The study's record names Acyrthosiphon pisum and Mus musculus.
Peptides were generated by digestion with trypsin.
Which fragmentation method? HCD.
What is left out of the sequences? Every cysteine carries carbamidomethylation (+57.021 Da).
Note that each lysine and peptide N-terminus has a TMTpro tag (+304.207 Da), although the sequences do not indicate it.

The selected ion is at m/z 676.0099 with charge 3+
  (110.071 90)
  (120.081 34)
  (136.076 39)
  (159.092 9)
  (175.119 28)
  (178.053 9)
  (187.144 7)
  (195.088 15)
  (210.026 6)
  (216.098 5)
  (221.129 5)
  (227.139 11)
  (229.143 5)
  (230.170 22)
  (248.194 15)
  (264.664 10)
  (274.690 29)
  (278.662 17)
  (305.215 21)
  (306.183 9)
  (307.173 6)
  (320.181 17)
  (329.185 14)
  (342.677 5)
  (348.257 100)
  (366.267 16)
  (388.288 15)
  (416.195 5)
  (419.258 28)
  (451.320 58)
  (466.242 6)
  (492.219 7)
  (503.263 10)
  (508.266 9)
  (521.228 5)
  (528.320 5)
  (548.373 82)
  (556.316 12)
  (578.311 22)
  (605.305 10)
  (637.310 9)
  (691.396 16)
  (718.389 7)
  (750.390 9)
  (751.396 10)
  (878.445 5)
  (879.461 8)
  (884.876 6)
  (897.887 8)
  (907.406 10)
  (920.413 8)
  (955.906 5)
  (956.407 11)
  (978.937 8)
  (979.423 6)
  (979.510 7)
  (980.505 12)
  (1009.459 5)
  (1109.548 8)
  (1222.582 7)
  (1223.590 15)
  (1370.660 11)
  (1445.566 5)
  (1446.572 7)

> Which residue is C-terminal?
Residue: arginine (R).

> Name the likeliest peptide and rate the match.
1) NHTFNETQIEWFR, high, 99%

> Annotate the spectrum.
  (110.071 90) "immonium H"
  (120.081 34) "immonium F"
  (136.076 39) "n/a"
  (159.092 9) "immonium W"
  (175.119 28) "y1"
  (178.053 9) "n/a"
  (187.144 7) "n/a"
  (195.088 15) "n/a"
  (210.026 6) "n/a"
  (216.098 5) "n/a"
  (221.129 5) "n/a"
  (227.139 11) "n/a"
  (229.143 5) "n/a"
  (230.170 22) "n/a"
  (248.194 15) "n/a"
  (264.664 10) "n/a"
  (274.690 29) "n/a"
  (278.662 17) "b2(2+)"
  (305.215 21) "cleaved tag"
  (306.183 9) "n/a"
  (307.173 6) "n/a"
  (320.181 17) "b3-18(2+)"
  (329.185 14) "b3(2+)"
  (342.677 5) "n/a"
  (348.257 100) "n/a"
  (366.267 16) "n/a"
  (388.288 15) "n/a"
  (416.195 5) "n/a"
  (419.258 28) "b1"
  (451.320 58) "n/a"
  (466.242 6) "n/a"
  (492.219 7) "n/a"
  (503.263 10) "n/a"
  (508.266 9) "y3"
  (521.228 5) "n/a"
  (528.320 5) "a2"
  (548.373 82) "n/a"
  (556.316 12) "b2"
  (578.311 22) "n/a"
  (605.305 10) "n/a"
  (637.310 9) "y4"
  (691.396 16) "n/a"
  (718.389 7) "n/a"
  (750.390 9) "y5"
  (751.396 10) "n/a"
  (878.445 5) "y6"
  (879.461 8) "n/a"
  (884.876 6) "n/a"
  (897.887 8) "n/a"
  (907.406 10) "n/a"
  (920.413 8) "n/a"
  (955.906 5) "n/a"
  (956.407 11) "n/a"
  (978.937 8) "n/a"
  (979.423 6) "n/a"
  (979.510 7) "n/a"
  (980.505 12) "n/a"
  (1009.459 5) "n/a"
  (1109.548 8) "n/a"
  (1222.582 7) "y9"
  (1223.590 15) "n/a"
  (1370.660 11) "n/a"
  (1445.566 5) "n/a"
  (1446.572 7) "n/a"

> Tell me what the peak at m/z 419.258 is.
The peak at m/z 419.258 belongs to b1, i.e. the first residue (N), charge 1+.

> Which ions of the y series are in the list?
y1, y3, y4, y5, y6 and y9.